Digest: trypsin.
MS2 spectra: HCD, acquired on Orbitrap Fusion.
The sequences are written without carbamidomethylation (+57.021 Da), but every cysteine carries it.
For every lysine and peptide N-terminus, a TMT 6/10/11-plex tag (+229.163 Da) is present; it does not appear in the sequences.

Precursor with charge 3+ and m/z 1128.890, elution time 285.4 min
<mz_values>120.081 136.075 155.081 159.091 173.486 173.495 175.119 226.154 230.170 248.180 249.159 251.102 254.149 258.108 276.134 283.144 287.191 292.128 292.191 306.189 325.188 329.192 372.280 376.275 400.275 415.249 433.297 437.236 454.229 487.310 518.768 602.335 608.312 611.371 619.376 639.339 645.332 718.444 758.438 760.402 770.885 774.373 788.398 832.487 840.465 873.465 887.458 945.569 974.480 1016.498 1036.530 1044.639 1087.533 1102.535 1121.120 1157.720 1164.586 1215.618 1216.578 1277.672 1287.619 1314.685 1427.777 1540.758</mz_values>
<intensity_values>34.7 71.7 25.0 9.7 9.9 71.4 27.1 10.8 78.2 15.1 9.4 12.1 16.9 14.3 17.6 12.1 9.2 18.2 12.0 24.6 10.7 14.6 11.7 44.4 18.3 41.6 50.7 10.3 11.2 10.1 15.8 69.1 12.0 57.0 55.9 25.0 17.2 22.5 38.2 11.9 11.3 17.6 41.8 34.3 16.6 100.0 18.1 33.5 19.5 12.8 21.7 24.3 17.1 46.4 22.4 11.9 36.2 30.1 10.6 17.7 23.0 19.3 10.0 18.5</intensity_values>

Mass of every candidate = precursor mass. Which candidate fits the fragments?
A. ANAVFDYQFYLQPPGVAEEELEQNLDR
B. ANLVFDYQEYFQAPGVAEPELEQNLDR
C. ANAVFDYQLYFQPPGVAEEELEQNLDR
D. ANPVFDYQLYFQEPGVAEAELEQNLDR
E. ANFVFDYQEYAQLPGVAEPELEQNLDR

ANPVFDYQLYFQEPGVAEAELEQNLDR, candidate D.

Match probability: 99%
Fragment annotation:
- imm F, 120.081
- imm Y, 136.075
- y1, 175.119
- tag ion, 230.170
- int. PGV, 254.149
- int. PGVA, 325.188
- b2, 415.249
- int. PGVAE, 454.229
- b4, 611.371
- y5, 645.332
- b5, 758.438
- y14++, 770.885
- y6, 774.373
- b6, 873.465
- y7, 887.458
- y8, 1016.498
- b7, 1036.530
- y9, 1087.533
- y19-NH3++, 1102.535
- b8, 1164.586
- y10, 1216.578
- b9, 1277.672
- y11, 1287.619
- y14, 1540.758